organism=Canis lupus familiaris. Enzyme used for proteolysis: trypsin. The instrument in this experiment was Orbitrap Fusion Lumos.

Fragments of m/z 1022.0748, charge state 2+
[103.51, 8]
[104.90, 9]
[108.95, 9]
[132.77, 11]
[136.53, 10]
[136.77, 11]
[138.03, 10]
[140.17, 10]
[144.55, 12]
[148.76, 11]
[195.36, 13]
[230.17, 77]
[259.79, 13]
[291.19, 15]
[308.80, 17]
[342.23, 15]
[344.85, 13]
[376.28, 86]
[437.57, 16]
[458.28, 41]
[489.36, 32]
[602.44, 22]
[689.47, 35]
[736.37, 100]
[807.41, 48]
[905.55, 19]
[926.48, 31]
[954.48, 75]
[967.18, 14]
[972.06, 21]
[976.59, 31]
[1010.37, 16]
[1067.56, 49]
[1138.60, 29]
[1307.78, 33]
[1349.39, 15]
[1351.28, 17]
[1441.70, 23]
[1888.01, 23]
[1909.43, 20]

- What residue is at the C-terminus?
  K, that is, lysine.

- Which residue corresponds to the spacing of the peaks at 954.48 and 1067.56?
  The step is 113.08; leucine or isoleucine (L/I) has residue mass 113.08 and matches it.

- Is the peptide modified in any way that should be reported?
  Yes, it has a TMT 6/10/11-plex tag on the N-terminus, succinylation on K1 and a TMT 6/10/11-plex tag on K13.

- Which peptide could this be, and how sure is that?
  [TMT6plex]-K[Succinyl]YDAFLASESLIK[TMT6plex], fairly confident

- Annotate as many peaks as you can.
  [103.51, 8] ?
[104.90, 9] ?
[108.95, 9] ?
[132.77, 11] ?
[136.53, 10] ?
[136.77, 11] ?
[138.03, 10] ?
[140.17, 10] ?
[144.55, 12] ?
[148.76, 11] ?
[195.36, 13] ?
[230.17, 77] whole tag
[259.79, 13] ?
[291.19, 15] ?
[308.80, 17] ?
[342.23, 15] ?
[344.85, 13] ?
[376.28, 86] y1
[437.57, 16] ?
[458.28, 41] b1
[489.36, 32] y2
[602.44, 22] y3
[689.47, 35] y4
[736.37, 100] b3
[807.41, 48] b4
[905.55, 19] y6
[926.48, 31] a5
[954.48, 75] b5
[967.18, 14] ?
[972.06, 21] ?
[976.59, 31] y7
[1010.37, 16] ?
[1067.56, 49] b6
[1138.60, 29] b7
[1307.78, 33] y10
[1349.39, 15] ?
[1351.28, 17] ?
[1441.70, 23] b10
[1888.01, 23] ?
[1909.43, 20] ?

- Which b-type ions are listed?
  b1, b3, b4, b5, b6, b7 and b10.